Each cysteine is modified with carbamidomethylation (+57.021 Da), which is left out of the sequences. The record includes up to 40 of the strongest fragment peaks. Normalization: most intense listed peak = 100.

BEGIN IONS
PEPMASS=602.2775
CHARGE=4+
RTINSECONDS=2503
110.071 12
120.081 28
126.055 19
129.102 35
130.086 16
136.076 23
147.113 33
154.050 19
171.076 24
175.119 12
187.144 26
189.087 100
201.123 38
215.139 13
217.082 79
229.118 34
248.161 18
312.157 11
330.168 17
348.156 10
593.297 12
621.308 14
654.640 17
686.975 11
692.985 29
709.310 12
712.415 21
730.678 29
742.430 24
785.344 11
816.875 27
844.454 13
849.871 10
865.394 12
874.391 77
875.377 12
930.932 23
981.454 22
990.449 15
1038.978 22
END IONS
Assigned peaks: y1+ = 147.113, y2+ = 248.161, y7+ = 865.394, y13++ = 816.875, y14++ = 874.391, y15++ = 930.932, y16++ = 981.454, y16+++ = 654.640, y17++ = 1038.978, y17+++ = 692.985, y18+++ = 730.678, b2+ = 217.082, b3+ = 330.168, y1-H2O+ = 129.102, y1-NH3+ = 130.086, b3-H2O+ = 312.157, a2+ = 189.087, internal TI-CO = 187.144, internal LD-CO = 201.123, internal TI = 215.139, internal LD = 229.118, H immonium = 110.071
Potential peptides:
1. SELDTIDSQHRMQEDIEMTK | 90%
PTMs: none; Theoretical neutral mass: 2405.0839 Da; Bond coverage: 9 of 19; Observed mass: 2405.081 Da

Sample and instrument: The study's record names Homo sapiens and Mus musculus. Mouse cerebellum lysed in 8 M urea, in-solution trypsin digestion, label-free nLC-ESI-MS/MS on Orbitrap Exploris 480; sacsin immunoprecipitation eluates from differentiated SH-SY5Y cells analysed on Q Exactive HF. Sample conditions: strain: C57BL/6; material: cerebellum; genotype: wild type; extract: whole tissue lysate (8 M urea); method: Orbitrap Exploris 480. The digest was prepared with trypsin. The technique used to fragment the peptides was HCD.